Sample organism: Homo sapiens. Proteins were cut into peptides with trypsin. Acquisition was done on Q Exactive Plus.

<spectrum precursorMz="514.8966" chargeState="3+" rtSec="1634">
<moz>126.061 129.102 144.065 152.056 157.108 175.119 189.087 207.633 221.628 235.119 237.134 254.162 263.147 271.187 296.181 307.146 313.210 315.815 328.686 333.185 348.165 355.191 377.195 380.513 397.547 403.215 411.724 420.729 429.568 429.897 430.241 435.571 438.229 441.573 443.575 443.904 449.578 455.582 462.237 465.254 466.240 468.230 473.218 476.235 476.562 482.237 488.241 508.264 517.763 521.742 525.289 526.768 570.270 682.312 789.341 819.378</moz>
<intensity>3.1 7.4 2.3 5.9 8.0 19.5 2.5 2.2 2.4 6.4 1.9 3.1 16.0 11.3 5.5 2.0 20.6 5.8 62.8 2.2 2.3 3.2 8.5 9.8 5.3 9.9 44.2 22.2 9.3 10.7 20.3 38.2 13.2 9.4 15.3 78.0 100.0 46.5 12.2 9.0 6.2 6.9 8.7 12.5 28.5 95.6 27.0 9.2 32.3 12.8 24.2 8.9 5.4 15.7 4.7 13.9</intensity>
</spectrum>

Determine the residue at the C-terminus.
The residue is arginine (R).

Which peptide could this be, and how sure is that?
RRET(+79.97)PS(+79.97)PRPMR [secure, 99%]

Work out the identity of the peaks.
157.108 b2(2+) | 175.119 y1 | 221.628 b3(2+) | 263.147 b4-98(2+) | 296.181 b2-17 | 313.210 b2 | 328.686 y5(2+) | 403.215 y3 | 411.724 y7-98(2+) | 482.237 p-98(3+) | 525.289 b4-98 | 570.270 b9-98(2+) | 789.341 b6-98